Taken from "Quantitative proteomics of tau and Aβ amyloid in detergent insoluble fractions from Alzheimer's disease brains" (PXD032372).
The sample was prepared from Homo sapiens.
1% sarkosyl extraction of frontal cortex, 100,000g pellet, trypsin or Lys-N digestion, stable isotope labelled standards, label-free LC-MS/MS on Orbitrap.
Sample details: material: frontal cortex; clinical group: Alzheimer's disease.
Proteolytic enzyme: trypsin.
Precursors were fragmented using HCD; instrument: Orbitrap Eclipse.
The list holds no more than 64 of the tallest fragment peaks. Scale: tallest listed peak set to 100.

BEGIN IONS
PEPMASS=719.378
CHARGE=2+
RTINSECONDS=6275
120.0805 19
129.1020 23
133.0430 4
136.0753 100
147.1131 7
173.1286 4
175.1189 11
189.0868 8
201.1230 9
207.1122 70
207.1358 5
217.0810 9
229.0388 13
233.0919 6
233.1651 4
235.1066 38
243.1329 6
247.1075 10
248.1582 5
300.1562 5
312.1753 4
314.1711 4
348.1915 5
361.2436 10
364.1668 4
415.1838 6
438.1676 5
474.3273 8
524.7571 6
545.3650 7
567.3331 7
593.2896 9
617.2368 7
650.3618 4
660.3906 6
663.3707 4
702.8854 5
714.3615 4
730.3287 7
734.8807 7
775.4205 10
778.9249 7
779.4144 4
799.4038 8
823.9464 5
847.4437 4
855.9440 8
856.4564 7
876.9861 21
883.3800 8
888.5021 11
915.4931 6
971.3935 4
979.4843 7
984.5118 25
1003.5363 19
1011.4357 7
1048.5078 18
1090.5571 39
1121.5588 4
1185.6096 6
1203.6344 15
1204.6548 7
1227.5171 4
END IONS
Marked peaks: 120.0805 [imm. F], 129.1020 [y1-H2O], 147.1131 [y1], 207.1122 [a2], 235.1066 [b2], 248.1582 [y2], 300.1562 [int(DAL)], 348.1915 [b3], 361.2436 [y3], 415.1838 [int(IDDA)], 474.3273 [y4], 545.3650 [y5], 660.3906 [y6], 775.4205 [y7], 888.5021 [y8], 1003.5363 [y9], 1090.5571 [y10], 1203.6344 [y11]
Match: SFLSDIDDALLTK (prob. 0.99)
Modifications: none; Theoretical neutral mass: 1436.7399 Da; Cleavages seen: 11 of 12; From protein: Arf-GAP with Rho-GAP domain, ANK repeat and PH domain-containing protein 2 (ARAP2, Q8WZ64); Precursor neutral mass: 1436.741 Da; Order taken from the database: S1-F2